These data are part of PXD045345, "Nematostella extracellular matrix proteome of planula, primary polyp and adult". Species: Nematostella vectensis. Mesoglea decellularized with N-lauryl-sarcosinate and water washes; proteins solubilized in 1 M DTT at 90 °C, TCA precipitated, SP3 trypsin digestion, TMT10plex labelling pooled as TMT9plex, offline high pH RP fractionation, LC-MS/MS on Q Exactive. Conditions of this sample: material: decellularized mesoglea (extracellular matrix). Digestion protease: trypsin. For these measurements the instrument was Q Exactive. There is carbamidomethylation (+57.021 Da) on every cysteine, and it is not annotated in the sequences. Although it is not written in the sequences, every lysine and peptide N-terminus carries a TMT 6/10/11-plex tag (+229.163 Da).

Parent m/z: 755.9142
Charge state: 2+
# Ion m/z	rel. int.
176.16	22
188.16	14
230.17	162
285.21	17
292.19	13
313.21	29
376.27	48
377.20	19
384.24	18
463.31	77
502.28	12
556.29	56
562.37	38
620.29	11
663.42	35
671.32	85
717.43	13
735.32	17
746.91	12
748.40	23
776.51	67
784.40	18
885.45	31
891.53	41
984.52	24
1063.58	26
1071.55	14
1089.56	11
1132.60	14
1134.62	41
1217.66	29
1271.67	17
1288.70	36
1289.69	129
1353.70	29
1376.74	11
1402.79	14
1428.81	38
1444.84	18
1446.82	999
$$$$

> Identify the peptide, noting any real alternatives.
M[+15.9949]AGDDLTVSK [0.99]

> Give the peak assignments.
230.17 -> whole tag, 376.27 -> y1, 377.20 -> b1, 384.24 -> b2-CH4SO, 463.31 -> y2, 556.29 -> b4-CH4SO, 562.37 -> y3, 620.29 -> b4, 663.42 -> y4, 671.32 -> b5-CH4SO, 735.32 -> b5, 746.91 -> p-H2O 2+, 776.51 -> y5, 784.40 -> b6-CH4SO, 885.45 -> b7-CH4SO, 891.53 -> y6, 984.52 -> b8-CH4SO, 1063.58 -> y8, 1071.55 -> b9-CH4SO, 1134.62 -> y9

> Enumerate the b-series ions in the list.
b1, b4 and b5.

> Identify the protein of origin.
Uncharacterized protein (NEMVEDRAFT_v1g243369, A7S7F4), residues 191 to 200.